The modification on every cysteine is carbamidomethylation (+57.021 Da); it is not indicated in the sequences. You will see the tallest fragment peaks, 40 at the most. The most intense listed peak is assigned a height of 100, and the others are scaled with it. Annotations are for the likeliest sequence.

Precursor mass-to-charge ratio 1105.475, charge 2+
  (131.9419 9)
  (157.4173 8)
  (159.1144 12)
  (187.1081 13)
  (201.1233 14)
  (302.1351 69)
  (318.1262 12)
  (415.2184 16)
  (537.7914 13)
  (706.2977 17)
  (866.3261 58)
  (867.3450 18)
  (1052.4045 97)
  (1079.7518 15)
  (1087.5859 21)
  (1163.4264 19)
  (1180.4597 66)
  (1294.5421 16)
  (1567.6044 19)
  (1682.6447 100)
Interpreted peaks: a2 159.1144; b2 187.1081; b3 302.1351; y2-NH3 318.1262; b4 415.2184; y5 706.2977; y6 866.3261; y7 1052.4045; y8-NH3 1163.4264; y8 1180.4597; y11 1567.6044; y12 1682.6447
ID: SVDLLDCNLQWCDQQCR (confidence 0.99)
PTMs: only the fixed ones | Chemical formula: C89H140N28O32S3 | Explained intensity: 81% | Bonds covered: 9 of 16 | From protein: Tenascin-like isoform X1 (LOC113507201, A0A7E5WYC5) | Species: Trichoplusia ni | Order not shown by the fragments: S1-V2, C7-L9, D13-R17

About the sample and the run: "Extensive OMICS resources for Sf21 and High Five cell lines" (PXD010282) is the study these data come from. Species in the dataset: Spodoptera frugiperda and Trichoplusia ni. The peptides come from proteins digested with trypsin. Fragments with a clear isotope pattern were recalculated as singly charged ions.